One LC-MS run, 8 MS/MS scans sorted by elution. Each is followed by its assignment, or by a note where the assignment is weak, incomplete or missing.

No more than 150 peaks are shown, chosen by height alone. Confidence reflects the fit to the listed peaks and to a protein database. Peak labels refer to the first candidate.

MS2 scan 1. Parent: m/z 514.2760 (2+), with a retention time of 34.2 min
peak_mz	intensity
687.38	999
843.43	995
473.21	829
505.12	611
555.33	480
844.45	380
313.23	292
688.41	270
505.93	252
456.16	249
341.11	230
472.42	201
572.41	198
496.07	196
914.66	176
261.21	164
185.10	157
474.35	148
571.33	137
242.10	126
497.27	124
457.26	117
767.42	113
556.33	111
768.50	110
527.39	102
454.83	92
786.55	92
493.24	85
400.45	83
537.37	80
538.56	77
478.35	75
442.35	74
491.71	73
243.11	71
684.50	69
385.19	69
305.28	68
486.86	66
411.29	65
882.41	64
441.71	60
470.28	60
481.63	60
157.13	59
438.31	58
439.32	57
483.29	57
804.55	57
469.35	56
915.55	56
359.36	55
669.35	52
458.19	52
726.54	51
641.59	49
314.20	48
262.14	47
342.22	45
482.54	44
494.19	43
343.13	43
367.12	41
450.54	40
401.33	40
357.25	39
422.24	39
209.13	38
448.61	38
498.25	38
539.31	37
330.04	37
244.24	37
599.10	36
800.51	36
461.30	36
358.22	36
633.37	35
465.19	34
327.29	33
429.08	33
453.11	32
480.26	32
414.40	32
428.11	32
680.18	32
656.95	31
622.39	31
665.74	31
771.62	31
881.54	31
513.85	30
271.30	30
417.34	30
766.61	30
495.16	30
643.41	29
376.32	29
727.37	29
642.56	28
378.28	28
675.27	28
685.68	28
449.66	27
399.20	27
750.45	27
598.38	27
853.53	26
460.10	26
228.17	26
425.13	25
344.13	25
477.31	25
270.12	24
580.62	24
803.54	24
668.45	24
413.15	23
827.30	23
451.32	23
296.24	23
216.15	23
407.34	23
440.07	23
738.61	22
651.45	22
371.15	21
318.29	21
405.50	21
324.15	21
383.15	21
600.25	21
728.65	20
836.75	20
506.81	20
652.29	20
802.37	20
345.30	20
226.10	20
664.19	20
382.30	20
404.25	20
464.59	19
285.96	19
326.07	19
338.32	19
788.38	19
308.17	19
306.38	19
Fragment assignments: [(157.13, "a2"), (185.10, "b2"), (242.10, "b3"), (261.21, "y2"), (313.23, "a4"), (341.11, "b4"), (456.16, "b5"), (473.21, "y4"), (474.35, "y4 isotope"), (505.12, "parent-H2O++"), (555.33, "b6"), (556.33, "b6 isotope"), (572.41, "y5"), (669.35, "y6-H2O"), (687.38, "y6"), (688.41, "y6 isotope"), (767.42, "b8"), (786.55, "y7"), (843.43, "y8"), (844.45, "y8 isotope"), (881.54, "b9")]
Leading candidate: IAGVDVPN(+0.98)NK (very likely); or IAGVDVPNN(+0.98)K (long shot)

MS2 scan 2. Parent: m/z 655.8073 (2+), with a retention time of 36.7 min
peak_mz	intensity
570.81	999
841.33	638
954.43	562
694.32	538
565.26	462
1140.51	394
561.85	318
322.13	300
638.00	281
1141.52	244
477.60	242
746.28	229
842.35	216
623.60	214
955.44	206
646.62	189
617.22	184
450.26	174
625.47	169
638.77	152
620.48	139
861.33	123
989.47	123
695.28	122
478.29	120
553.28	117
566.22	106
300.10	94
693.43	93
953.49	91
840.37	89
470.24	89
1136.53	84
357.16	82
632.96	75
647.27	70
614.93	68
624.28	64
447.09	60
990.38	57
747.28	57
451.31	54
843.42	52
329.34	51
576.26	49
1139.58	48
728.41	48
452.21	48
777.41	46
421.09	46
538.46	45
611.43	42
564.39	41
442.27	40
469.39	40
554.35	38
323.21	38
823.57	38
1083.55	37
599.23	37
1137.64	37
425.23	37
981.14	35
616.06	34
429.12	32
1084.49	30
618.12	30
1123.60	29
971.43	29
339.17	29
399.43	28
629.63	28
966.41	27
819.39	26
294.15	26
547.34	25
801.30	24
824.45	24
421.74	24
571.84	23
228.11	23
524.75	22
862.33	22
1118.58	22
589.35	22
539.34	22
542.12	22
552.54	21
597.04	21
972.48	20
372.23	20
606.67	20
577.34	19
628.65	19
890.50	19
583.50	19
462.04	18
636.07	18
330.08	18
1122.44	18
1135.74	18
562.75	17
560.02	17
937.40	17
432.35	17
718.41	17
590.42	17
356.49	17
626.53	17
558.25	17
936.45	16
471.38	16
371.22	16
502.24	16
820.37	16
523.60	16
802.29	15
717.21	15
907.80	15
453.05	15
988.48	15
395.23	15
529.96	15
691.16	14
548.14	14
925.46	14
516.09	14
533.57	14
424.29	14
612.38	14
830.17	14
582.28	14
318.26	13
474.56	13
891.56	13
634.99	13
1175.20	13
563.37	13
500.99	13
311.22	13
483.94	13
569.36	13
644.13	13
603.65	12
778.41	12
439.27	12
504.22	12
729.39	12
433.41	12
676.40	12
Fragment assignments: [(228.11, "b3"), (322.13, "y2"), (339.17, "b4-H2O"), (357.16, "b4"), (442.27, "a5"), (450.26, "y3"), (451.31, "y3 isotope"), (470.24, "b5"), (471.38, "b5 isotope"), (547.34, "y4-H2O"), (561.85, "y9-H2O++"), (565.26, "y4"), (566.22, "y4 isotope"), (570.81, "y9++"), (599.23, "b6-H2O"), (617.22, "b6"), (618.12, "b6 isotope"), (620.48, "y10++"), (646.62, "parent-H2O++"), (694.32, "y5"), (695.28, "y5 isotope"), (728.41, "b7-H2O"), (729.39, "b7-H2O isotope"), (746.28, "b7"), (747.28, "b7 isotope"), (841.33, "y6"), (842.35, "y6 isotope"), (861.33, "b8"), (862.33, "b8 isotope"), (954.43, "y7"), (955.44, "y7 isotope"), (971.43, "b9-H2O"), (989.47, "b9"), (990.38, "b9 isotope"), (1083.55, "y8"), (1084.49, "y8 isotope"), (1136.53, "b10"), (1137.64, "b10 isotope"), (1140.51, "y9"), (1141.52, "y9 isotope")]
Leading candidate: AVGELM(+15.99)EN(+0.98)QFR (likely); or AVGELM(+15.99)ENQ(+0.98)FR (long shot)

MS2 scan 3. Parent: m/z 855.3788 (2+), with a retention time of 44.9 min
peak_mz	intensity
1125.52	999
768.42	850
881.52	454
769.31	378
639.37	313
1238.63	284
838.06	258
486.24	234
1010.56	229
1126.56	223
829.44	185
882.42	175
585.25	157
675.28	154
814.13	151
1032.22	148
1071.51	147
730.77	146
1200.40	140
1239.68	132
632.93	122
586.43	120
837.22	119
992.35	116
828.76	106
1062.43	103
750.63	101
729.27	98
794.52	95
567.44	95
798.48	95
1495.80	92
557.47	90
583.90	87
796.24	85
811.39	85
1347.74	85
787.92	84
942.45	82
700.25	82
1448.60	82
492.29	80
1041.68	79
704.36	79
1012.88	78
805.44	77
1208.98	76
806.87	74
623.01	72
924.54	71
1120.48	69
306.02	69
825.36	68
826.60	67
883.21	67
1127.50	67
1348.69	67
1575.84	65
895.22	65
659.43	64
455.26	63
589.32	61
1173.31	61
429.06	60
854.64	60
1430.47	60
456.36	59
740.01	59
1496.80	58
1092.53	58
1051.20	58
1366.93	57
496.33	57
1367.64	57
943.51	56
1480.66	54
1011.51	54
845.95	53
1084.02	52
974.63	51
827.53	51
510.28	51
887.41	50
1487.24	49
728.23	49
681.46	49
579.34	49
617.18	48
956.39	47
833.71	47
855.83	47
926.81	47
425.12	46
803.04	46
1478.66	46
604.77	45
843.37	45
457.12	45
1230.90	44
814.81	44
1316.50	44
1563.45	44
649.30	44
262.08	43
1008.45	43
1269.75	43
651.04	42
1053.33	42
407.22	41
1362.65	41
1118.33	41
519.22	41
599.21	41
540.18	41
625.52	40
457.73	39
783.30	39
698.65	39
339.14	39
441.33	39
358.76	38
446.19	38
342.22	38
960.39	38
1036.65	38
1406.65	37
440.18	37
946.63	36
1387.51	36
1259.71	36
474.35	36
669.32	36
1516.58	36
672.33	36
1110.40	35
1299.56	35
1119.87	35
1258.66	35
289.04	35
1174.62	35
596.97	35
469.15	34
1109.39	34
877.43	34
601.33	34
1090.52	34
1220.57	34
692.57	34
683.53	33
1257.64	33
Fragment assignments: [(455.26, "b4-NH3"), (492.29, "y4-H2O"), (510.28, "y4"), (567.44, "b5-H2O"), (585.25, "b5"), (639.37, "y5"), (700.25, "b6"), (768.42, "y6"), (769.31, "y6 isotope"), (811.39, "b7-H2O"), (829.44, "b7"), (881.52, "y7"), (882.42, "y7 isotope"), (924.54, "b8-H2O"), (942.45, "b8"), (943.51, "b8 isotope"), (1010.56, "y8"), (1011.51, "y8 isotope"), (1071.51, "b9"), (1125.52, "y9"), (1126.56, "y9 isotope"), (1220.57, "y10-H2O"), (1238.63, "y10"), (1239.68, "y10 isotope"), (1347.74, "b11"), (1448.60, "b12"), (1478.66, "y12-NH3"), (1495.80, "y12"), (1496.80, "y12 isotope")]
Leading candidate: VN(+0.98)EQIDEIEEM(+15.99)TSR (toss-up); or VNEQ(+0.98)IDEIEEM(+15.99)TSR (long shot)

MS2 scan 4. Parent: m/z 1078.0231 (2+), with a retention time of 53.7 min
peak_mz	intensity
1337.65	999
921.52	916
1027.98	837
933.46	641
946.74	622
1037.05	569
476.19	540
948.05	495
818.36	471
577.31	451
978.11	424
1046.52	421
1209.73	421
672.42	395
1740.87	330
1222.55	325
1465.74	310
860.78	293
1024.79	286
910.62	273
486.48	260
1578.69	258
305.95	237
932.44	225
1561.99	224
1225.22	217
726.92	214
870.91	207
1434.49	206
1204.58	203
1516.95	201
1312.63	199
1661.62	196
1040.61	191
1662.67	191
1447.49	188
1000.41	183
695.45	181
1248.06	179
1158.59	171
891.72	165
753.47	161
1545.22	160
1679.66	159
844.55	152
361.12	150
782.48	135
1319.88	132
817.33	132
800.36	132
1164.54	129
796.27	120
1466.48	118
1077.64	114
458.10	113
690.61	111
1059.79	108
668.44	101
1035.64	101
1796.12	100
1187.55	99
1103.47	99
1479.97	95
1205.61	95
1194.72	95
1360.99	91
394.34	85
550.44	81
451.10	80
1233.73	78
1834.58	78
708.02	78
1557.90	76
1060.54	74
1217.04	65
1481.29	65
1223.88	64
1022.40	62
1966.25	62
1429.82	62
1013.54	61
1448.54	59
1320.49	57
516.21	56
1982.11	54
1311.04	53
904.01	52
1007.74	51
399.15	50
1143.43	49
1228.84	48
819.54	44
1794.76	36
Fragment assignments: [(361.12, "y3"), (476.19, "y4"), (577.31, "y5"), (672.42, "b6-H2O"), (800.36, "y8-H2O or b7-H2O"), (818.36, "y8 or b7"), (870.91, "y15++"), (921.52, "y16++"), (933.46, "y9"), (978.11, "y17++"), (1027.98, "y18++"), (1046.52, "y10"), (1204.58, "b10-H2O"), (1209.73, "y11"), (1222.55, "b10"), (1337.65, "y12"), (1465.74, "y13"), (1578.69, "b14"), (1740.87, "y15"), (1794.76, "b16")]
Leading candidate: TVLTM(+15.99)QQQYLDGAITN(+0.98)GER (near certain)

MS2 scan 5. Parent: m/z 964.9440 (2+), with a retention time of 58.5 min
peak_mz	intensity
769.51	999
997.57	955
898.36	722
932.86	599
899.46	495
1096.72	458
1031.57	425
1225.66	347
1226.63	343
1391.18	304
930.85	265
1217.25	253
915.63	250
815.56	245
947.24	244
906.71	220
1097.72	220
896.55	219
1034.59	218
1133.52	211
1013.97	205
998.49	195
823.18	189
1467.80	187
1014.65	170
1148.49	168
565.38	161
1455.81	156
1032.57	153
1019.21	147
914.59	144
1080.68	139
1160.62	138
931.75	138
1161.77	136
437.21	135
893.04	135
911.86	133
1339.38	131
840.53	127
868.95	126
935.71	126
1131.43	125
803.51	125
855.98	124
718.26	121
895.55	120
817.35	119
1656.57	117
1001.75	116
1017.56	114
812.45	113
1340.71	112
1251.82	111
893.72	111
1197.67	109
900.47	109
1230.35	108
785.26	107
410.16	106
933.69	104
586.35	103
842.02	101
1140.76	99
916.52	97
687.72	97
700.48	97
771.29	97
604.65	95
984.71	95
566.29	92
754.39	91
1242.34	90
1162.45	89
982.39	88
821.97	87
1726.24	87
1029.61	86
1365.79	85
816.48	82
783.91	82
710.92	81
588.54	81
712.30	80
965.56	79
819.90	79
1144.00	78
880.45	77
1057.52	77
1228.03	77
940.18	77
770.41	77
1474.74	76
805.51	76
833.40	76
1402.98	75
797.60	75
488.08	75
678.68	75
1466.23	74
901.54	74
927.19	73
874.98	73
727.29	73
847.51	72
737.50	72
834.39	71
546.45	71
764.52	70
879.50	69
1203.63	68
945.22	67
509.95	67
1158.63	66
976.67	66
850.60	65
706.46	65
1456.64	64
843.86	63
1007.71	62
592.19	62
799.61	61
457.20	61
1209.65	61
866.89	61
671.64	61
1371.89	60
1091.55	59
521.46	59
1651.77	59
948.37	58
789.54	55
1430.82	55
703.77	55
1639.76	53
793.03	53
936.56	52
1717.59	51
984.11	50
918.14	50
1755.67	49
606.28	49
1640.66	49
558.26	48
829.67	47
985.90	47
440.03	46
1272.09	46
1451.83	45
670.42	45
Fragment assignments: no ion series assigned
Leading candidate: no peptide assigned

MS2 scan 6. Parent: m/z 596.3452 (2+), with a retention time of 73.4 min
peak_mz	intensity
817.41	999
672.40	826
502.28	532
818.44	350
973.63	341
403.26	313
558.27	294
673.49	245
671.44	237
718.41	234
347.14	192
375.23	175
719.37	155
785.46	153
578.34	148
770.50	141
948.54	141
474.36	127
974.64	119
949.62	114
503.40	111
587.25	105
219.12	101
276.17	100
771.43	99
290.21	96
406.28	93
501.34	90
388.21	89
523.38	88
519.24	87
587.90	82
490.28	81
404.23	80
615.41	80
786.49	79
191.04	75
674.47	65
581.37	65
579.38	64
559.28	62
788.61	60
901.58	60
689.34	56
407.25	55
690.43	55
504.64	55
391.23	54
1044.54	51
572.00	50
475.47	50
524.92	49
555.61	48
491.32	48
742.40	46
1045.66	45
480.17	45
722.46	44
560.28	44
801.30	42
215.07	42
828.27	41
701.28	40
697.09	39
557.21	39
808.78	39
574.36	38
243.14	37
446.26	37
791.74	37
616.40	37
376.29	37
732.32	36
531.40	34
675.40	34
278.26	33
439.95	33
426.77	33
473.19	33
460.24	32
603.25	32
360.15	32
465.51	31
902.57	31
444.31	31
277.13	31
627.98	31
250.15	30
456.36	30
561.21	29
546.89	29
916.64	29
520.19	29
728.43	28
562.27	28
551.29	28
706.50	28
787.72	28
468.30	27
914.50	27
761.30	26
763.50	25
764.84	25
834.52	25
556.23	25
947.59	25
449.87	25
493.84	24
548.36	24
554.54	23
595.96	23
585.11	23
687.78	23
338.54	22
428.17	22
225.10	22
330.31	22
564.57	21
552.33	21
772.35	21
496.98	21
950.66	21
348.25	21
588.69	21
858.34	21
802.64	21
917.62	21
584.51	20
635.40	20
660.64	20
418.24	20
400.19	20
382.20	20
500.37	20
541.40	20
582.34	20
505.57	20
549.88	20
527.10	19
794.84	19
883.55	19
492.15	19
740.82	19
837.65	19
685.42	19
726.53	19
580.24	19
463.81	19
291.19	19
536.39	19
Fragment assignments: [(225.10, "b2-H2O"), (243.14, "b2"), (290.21, "y2"), (388.21, "b3-H2O"), (403.26, "y3"), (404.23, "y3 isotope"), (406.28, "b3"), (501.34, "b4-H2O"), (502.28, "y4"), (503.40, "y4 isotope"), (519.24, "b4"), (520.19, "b4 isotope"), (558.27, "b5-H2O"), (559.28, "b5-H2O isotope"), (615.41, "y5"), (616.40, "y5 isotope"), (671.44, "b6-H2O"), (672.40, "y6"), (673.49, "y6 isotope"), (689.34, "b6"), (770.50, "b7-H2O"), (785.46, "y7"), (786.49, "y7 isotope"), (883.55, "b8-H2O"), (901.58, "b8"), (902.57, "b8 isotope"), (948.54, "y8")]
Leading candidate: ELYLGIVLDR at M+1 (likely); or ELYLGLVLDR at M+1 (long shot)

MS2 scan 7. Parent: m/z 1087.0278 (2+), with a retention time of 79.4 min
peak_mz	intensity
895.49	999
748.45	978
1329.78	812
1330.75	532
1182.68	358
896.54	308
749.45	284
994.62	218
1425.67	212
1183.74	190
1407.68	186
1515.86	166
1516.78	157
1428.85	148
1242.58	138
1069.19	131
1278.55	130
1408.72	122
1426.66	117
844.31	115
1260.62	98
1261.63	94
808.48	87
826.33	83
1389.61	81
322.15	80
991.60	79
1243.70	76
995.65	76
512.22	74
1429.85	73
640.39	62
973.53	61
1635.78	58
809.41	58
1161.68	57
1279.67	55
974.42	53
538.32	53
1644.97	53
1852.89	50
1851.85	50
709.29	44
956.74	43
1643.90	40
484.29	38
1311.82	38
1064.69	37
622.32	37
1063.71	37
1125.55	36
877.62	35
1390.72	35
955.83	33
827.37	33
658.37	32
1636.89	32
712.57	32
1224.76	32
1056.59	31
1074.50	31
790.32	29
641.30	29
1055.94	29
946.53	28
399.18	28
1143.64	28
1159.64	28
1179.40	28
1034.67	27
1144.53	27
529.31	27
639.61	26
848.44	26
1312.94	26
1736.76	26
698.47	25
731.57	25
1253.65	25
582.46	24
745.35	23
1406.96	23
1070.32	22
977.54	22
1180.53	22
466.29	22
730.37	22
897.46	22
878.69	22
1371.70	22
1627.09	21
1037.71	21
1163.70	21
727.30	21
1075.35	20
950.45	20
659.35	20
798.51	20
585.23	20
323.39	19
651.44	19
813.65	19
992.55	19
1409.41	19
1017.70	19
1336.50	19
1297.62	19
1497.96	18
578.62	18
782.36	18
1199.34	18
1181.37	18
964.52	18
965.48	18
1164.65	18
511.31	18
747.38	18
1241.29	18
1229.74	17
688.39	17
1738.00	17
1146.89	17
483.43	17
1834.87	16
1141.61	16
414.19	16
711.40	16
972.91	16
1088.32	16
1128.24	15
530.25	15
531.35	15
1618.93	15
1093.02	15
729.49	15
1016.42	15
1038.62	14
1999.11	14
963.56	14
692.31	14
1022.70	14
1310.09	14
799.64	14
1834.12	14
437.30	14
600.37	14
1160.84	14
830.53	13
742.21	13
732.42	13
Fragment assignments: [(322.15, "y2"), (399.18, "b4-H2O"), (437.30, "y3"), (512.22, "b5-H2O"), (538.32, "y4"), (640.39, "b6-H2O"), (651.44, "y5"), (658.37, "b6"), (727.30, "b7-H2O"), (730.37, "y6-H2O"), (745.35, "b7"), (748.45, "y6"), (749.45, "y6 isotope"), (826.33, "b8-H2O"), (844.31, "b8"), (895.49, "y7"), (896.54, "y7 isotope"), (973.53, "b9-H2O"), (977.54, "y8-NH3"), (991.60, "b9"), (992.55, "b9 isotope"), (994.62, "y8"), (995.65, "y8 isotope"), (1064.69, "y9-NH3"), (1074.50, "b10-H2O"), (1075.35, "b10-H2O isotope"), (1161.68, "b11-H2O"), (1182.68, "y10"), (1183.74, "y10 isotope"), (1260.62, "b12-H2O"), (1278.55, "b12"), (1279.67, "b12 isotope"), (1311.82, "y11-H2O"), (1312.94, "y11-H2O isotope"), (1329.78, "y11"), (1330.75, "y11 isotope"), (1407.68, "b13-H2O"), (1425.67, "b13"), (1426.66, "b13 isotope"), (1428.85, "y12"), (1429.85, "y12 isotope"), (1515.86, "y13"), (1516.78, "y13 isotope"), (1635.78, "b15"), (1636.89, "b15 isotope"), (1643.90, "y14"), (1736.76, "b16"), (1851.85, "b17"), (1852.89, "b17 isotope")]
Leading candidate: EDN(+0.98)GLQSVFTSVFPITDFR (very likely); or EDNGLQ(+0.98)SVFTSVFPITDFR (long shot)

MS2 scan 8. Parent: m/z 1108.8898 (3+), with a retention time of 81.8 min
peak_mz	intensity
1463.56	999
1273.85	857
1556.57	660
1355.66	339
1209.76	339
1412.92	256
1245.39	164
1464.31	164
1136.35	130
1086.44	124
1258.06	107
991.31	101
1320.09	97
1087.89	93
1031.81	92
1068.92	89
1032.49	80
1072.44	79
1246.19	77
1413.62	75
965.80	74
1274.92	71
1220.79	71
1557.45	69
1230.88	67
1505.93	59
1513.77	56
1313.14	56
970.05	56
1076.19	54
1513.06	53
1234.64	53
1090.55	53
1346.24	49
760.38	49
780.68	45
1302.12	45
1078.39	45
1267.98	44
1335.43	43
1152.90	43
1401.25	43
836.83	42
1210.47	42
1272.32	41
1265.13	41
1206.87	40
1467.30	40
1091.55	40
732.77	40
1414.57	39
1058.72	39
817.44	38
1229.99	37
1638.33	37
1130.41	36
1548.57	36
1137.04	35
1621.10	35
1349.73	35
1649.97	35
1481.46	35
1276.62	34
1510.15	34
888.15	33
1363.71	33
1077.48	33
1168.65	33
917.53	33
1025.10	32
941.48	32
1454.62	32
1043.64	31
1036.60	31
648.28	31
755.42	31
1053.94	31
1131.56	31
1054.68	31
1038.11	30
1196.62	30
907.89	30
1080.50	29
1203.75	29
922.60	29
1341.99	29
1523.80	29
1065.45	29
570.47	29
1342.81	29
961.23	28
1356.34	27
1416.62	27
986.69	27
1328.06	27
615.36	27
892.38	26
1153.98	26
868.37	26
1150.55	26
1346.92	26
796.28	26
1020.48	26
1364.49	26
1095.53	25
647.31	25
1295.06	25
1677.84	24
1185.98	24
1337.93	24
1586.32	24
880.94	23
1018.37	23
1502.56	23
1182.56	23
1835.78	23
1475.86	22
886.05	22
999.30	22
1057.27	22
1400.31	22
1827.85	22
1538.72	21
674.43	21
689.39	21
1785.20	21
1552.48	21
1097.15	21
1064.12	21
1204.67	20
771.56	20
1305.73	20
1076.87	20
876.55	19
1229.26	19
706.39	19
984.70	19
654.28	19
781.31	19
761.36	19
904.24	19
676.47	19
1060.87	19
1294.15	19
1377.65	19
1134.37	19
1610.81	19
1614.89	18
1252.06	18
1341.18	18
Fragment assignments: [(615.36, "b6"), (868.37, "y7"), (1086.44, "y19++ or y9-H2O"), (1136.35, "y20++"), (1209.76, "y21++"), (1245.39, "y22++"), (1273.85, "y23++"), (1355.66, "y24++"), (1412.92, "y25++"), (1463.56, "y26++"), (1523.80, "b14"), (1556.57, "y28++")]
Leading candidate: VLSVTDYGAFVELEQGIEGLVHVSEMTWSK at M+1 (very likely); or VLSVTDYGAFVELEQ(+0.98)GIEGLVHVSEMTWSK (long shot)

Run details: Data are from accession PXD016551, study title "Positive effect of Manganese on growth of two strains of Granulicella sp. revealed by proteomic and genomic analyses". The sample was sourced from Granulicella sp. The study tests how manganese, the trace element that best enhanced growth, changes the cytosolic proteome of two Acidobacteria strains (Granulicella sp. 5B5 and WH15) isolated from decaying wood. Cultures grown in PSYL5 medium with MnCl2 or without trace elements were harvested at day 4 in triplicate, and protein lanes were cut into gel slices for LC-MS/MS. Sample conditions: strain: WH15; genome: CP042596; material: cells (cytosolic protein extract); time: day 4 of growth; medium: PSYL5 medium. Digest: trypsin. Setup: LTQ Orbitrap Velos, CID. Expect fragment mass errors of up to 0.5 m/z.